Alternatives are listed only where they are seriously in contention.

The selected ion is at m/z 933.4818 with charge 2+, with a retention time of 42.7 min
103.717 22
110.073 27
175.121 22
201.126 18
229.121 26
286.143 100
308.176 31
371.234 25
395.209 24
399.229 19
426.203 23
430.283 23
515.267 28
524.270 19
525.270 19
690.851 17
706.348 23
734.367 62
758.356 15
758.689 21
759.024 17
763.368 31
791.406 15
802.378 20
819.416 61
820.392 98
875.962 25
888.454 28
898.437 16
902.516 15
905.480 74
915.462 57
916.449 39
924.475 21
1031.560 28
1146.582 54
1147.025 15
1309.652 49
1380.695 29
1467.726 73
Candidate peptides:
1. DLGISAYDEETNKGVVR - 99%
Mods: none
Elemental formula: C79H128N22O30
Calculated mass: 1864.9167 Da
Error: +17.3 ppm
Explained intensity: 50%
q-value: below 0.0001
Observed mass: 1864.949 Da
Order not fixed by the main ion series: E10-K13, G14-V16
Assigned peaks: 175.121 is y1 | 430.283 is y4 | 902.516 is y8 | 1031.560 is y9 | 1146.582 is y10 | 1309.652 is y11 | 1380.695 is y12 | 690.851 is y12^2 | 1467.726 is y13 | 734.367 is y13^2 | 819.416 is y15^2 | 875.962 is y16^2 | 229.121 is b2 | 286.143 is b3 | 399.229 is b4 | 201.126 is a2 | 371.234 is a4 | 924.475 is prec-H2O^2

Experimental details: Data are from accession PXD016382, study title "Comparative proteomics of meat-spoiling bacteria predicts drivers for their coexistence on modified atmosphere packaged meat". For digestion, trypsin was used. Fragmentation was carried out by HCD, with Q Exactive HF-X as the instrument.